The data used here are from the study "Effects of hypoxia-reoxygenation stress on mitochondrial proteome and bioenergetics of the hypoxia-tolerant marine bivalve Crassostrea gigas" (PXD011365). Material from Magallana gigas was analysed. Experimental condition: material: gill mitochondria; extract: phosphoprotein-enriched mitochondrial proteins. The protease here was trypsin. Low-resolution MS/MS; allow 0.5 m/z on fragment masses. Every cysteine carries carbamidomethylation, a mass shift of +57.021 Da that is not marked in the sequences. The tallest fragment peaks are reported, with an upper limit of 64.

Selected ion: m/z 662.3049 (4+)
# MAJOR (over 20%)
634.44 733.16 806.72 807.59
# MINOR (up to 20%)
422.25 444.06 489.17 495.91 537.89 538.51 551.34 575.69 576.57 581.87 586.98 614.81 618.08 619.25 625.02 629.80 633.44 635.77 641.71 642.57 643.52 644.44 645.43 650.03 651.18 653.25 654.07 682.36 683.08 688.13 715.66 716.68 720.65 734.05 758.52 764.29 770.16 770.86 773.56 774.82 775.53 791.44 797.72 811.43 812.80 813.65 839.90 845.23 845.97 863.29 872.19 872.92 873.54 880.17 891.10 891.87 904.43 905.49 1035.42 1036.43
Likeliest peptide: IPGAYGDTEMFTEEDIKKMDAER [very high, 99%]
Molecular formula: C113H176N28O41S2
Calculated monoisotopic mass: 2645.1989 Da
Error: -3.2 ppm
Bonds covered: 7 of 22
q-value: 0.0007
Neutral mass: 2645.190 Da
What each peak is: 581.87 y14+++; 682.36 y11++; 733.16 y12++; 770.16 y19+++; 806.72 y13++; 812.80 y21+++; 845.23 y22+++; 872.19 y14++; 904.43 b9; 905.49 b9 13C; 1035.42 b10; 1036.43 b10 13C